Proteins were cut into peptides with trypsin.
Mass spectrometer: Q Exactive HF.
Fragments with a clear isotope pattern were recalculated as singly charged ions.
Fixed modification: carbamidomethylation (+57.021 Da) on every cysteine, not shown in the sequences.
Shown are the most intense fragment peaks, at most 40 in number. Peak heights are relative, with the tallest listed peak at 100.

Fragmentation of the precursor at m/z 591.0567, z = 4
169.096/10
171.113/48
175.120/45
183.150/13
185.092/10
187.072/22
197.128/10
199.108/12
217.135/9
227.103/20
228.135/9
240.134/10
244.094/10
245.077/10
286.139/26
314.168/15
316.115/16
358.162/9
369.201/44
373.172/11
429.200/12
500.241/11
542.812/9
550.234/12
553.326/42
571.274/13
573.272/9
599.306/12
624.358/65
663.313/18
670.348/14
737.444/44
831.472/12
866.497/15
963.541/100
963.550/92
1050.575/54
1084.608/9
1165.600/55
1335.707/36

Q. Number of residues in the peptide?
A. It has 24 residues.

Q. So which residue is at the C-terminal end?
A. Arginine, R.

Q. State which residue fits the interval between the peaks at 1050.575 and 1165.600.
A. A residue mass of 115.027, that of aspartate (D), matches the observed gap of 115.025.

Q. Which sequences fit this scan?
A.
1. AVADELAADGLGLDSPELAAIGHR [99%]

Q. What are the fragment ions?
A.
175.120: y1
369.201: y3
553.326: y5
624.358: y6
737.444: y7
963.541: y9
1050.575: y10
1165.600: y11
1335.707: y13
171.113: b2
599.306: b6
670.348: b7
185.092: SP internal
187.072: AD internal
199.108: PE-28 internal
227.103: PE internal
228.135: GLG internal
244.094: ADG internal
245.077: DE internal
286.139: VAD internal
316.115: ADE internal
358.162: DEL internal
373.172: GLDS internal
429.200: ADEL internal

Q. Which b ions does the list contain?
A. b2, b6 and b7.

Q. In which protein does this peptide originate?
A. Acetate kinase (ackA, A0ABY3Z043), residues 73 to 96.